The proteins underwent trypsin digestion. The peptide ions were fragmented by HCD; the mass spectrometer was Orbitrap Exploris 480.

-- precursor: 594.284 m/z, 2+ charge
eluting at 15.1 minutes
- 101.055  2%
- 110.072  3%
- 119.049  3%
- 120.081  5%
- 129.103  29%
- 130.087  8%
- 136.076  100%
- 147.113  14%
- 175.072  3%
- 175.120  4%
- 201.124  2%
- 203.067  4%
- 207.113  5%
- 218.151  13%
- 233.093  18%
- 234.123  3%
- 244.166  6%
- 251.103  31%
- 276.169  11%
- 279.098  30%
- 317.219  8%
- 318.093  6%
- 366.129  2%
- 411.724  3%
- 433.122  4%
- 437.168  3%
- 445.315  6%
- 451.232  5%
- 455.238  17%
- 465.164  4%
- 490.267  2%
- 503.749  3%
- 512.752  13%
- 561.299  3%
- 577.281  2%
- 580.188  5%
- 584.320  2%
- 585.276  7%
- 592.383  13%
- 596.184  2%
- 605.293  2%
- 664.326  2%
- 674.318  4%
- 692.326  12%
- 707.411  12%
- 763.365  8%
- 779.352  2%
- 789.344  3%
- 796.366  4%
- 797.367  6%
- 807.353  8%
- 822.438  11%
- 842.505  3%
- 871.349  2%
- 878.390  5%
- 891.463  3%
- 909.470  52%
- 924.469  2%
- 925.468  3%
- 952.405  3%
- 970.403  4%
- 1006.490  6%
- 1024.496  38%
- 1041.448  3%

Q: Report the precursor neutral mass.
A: (m/z − 1.00728) × 2 = 1186.553 Da.

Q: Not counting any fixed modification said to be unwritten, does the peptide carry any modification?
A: No, there is none to report.

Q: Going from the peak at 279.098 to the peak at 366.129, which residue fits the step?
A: The spacing comes out at 87.031. That corresponds to serine (S), residue mass 87.032.

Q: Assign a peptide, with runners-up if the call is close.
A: YDSDDFKVAK [0.99]

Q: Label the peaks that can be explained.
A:
* 147.113 = y1+
* 218.151 = y2+
* 317.219 = y3+
* 445.315 = y4+
* 592.383 = y5+
* 707.411 = y6+
* 822.438 = y7+
* 411.724 = y7++
* 909.470 = y8+
* 455.238 = y8++
* 1024.496 = y9+
* 512.752 = y9++
* 279.098 = b2+
* 366.129 = b3+
* 596.184 = b5+
* 871.349 = b7+
* 1041.448 = b9+
* 129.103 = y1-H2O+
* 130.087 = y1-NH3+
* 201.124 = y2-NH3+
* 891.463 = y8-H2O+
* 1006.490 = y9-H2O+
* 503.749 = y9-H2O++
* 952.405 = b8-H2O+
* 251.103 = a2+
* 585.276 = p-H2O++
* 175.072 = int. DS-CO
* 203.067 = int. DS
* 276.169 = int. FK
* 318.093 = int. DSD
* 433.122 = int. DSDD
* 465.164 = int. SDDF
* 490.267 = int. DFKV
* 120.081 = Imm-F
* 136.076 = Imm-Y

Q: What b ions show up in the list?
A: b2, b3, b5, b7 and b9.